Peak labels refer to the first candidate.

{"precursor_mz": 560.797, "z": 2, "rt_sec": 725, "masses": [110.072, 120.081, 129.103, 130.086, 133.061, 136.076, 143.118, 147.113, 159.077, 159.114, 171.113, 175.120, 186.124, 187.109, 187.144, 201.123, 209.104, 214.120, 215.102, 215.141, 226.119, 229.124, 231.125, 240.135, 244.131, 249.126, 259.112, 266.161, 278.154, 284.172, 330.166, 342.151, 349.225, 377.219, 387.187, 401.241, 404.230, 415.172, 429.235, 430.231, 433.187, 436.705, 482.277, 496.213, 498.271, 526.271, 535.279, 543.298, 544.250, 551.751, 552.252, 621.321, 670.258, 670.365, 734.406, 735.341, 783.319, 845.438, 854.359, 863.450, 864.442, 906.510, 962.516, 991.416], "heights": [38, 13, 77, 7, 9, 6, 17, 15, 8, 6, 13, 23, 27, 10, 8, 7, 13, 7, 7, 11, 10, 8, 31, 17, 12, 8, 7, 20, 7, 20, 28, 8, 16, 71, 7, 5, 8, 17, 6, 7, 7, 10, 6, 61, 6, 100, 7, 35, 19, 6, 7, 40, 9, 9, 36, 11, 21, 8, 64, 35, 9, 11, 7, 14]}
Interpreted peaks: 147.113 is y1 +K, 621.321 is y6, 734.406 is y7 +L, 863.450 is y8 +E, 962.516 is y9 +V, 159.077 is b2 +AS, 387.187 is b4 +VE, 129.103 is y1-H2O, 130.086 is y1-NH3, 845.438 is y8-H2O, 240.135 is b3-H2O
Leading candidate: ASVELGNTTTK (prob. 0.99)
Mods: none | Chemical formula: C46H81N13O19 | Matched intensity: 22% | Source protein: Conserved hypothetical archaeal protein (MMP1223, Q6LXX3) | Organism: Methanococcus maripaludis | Measured neutral mass: 1119.579 Da | Peptide ends: one end was not made by the enzyme | Order taken from the database: A1-S2, G6-T10

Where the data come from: The study covers Nitratidesulfovibrio vulgaris str. Hildenborough and Methanococcus maripaludis S2. The sample was digested using trypsin. Run on Orbitrap Exploris 480, fragmented with HCD.